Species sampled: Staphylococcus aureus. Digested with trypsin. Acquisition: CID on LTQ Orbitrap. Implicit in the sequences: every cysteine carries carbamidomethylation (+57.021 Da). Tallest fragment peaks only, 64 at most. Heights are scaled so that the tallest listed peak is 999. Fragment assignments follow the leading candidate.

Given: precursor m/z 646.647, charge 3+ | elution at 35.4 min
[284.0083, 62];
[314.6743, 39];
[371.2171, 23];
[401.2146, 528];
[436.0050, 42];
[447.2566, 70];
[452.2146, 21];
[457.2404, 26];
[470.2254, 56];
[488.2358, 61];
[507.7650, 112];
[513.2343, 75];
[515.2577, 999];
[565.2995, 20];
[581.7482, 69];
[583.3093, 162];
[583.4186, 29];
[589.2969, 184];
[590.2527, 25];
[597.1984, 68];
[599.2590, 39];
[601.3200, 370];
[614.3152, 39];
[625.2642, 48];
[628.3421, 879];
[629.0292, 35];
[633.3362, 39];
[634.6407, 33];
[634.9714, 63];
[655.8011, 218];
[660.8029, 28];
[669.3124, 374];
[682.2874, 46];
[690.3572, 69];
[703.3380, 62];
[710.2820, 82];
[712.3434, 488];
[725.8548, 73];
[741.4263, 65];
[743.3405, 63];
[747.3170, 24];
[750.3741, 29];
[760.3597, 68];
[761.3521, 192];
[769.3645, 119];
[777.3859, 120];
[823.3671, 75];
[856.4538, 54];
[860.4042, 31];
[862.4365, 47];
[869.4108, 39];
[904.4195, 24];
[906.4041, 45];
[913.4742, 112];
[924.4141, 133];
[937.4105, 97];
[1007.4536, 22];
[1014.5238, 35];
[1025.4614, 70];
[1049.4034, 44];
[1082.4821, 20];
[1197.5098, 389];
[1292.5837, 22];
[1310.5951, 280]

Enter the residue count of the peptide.
A total of 17 residues.

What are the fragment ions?
515.2577 is y4; 628.3421 is y5; 401.2146 is y3; 1197.5098 is b11; 669.3124 is y11++; 601.3200 is b6; 1310.5951 is b12; 761.3521 is b7; 589.2969 is y10++; 583.3093 is b6-H2O; 924.4141 is b8; 507.7650 is y9++; 913.4742 is y8; 725.8548 is y12++; 1025.4614 is b9; 741.4263 is y6; 743.3405 is b7-H2O; 488.2358 is b5; 470.2254 is b5-H2O; 856.4538 is y7; 906.4041 is b8-H2O; 869.4108 is y15++; 314.6743 is y5++; 1014.5238 is y9; 860.4042 is y15-H2O++; 660.8029 is y11-NH3++; 457.2404 is y8++; 904.4195 is y16-NH3++; 371.2171 is y6++; 1292.5837 is b12-H2O; 1007.4536 is b9-H2O; 1082.4821 is b10

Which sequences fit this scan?
ISEGTICYTGDILNPER
How sure: firm
Not ruled out: none

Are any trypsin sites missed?
No site was missed.

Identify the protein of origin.
Pyruvate carboxylase (pycA, A0A0H3JRU9), residues 669 to 685.

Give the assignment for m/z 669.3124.
The m/z 669.3124 peak is y11++, meaning the last 11 residues (CYTGDILNPER), charge 2+.

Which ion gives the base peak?
At m/z 515.2577 the ion is y4, which denotes the last 4 residues (NPER), charge 1+.